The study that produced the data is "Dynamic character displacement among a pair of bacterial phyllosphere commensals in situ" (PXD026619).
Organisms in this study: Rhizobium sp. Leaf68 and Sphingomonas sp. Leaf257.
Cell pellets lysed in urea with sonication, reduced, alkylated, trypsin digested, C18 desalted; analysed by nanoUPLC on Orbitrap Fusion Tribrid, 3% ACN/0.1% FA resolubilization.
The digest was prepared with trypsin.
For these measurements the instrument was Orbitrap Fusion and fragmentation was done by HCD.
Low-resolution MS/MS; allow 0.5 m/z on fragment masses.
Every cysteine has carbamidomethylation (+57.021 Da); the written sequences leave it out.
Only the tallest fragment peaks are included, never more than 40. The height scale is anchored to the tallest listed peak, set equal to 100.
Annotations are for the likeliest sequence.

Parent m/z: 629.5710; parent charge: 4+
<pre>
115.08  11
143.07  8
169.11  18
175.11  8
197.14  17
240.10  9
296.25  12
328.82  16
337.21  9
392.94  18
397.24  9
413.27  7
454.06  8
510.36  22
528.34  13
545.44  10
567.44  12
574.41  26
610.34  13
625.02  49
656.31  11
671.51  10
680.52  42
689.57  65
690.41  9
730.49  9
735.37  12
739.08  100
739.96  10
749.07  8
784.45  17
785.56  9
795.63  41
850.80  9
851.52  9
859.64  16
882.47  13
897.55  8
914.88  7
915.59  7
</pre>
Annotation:
175.11	y1+
413.27	y3+
735.37	y6+
882.47	y7+
510.36	y8++
574.41	y10++
625.02	y11++
689.57	y12++
739.08	y13++
795.63	y14++
859.64	y15++
143.07	b2+
240.10	b3+
749.07	b15++
680.52	y12-H2O++
115.08	a2+
Call: AAPVVTMQQLVETGAHFGHQTHR (0.99)
Mods: none | Theoretical neutral mass: 2514.2550 Da | Backbone bonds with an ion: 13 of 22 | Precursor neutral mass: 2514.255 Da | Order not fixed by the main ion series: V4-Q8, G14-A15, G18-Q20, T21-H22